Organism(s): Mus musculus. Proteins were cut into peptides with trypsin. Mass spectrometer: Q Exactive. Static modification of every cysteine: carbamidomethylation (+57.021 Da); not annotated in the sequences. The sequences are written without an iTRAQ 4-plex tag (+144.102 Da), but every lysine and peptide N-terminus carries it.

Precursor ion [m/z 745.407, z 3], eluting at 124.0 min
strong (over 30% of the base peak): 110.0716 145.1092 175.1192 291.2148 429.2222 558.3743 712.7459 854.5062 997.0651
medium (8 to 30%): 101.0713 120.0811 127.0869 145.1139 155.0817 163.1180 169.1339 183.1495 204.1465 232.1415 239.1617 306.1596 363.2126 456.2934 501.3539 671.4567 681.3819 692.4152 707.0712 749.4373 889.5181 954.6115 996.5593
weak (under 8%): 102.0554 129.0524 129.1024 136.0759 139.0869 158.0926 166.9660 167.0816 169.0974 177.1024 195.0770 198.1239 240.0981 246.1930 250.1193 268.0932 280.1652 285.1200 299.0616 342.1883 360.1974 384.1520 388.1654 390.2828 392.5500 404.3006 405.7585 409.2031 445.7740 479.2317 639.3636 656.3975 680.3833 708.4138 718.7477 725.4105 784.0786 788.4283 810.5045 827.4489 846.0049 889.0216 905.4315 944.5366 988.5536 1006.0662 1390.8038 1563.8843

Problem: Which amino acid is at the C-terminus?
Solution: Lysine, i.e. K.

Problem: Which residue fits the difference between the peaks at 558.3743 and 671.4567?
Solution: The distance between the peaks is 113.0824, which fits the residue mass of leucine or isoleucine (L/I), 113.0841.

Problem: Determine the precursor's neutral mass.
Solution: The value is 2233.199 Da, the product of (m/z − 1.00728) and 3.

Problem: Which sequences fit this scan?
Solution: SQS[Phospho]PINCIRPSVLGPLK [high]

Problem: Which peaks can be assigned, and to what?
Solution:
291.2148 → y1
429.2222 → b3-98
558.3743 → y4
854.5062 → y14^2
145.1092 → intact tag
712.7459 → precursor-98^3
501.3539 → y3
954.6115 → y8
232.1415 → b1
204.1465 → a1
671.4567 → y5
749.4373 → y12^2
101.0713 → Imm-Q
692.4152 → y11^2
889.0216 → y15-98^2
342.1883 → b2-18
639.3636 → b5-98
404.3006 → y2
360.1974 → b2
388.1654 → INC internal

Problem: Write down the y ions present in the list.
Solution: y1, y2, y3, y4, y5, y8, y11, y12 and y14.

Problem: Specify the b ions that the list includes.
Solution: b1 and b2.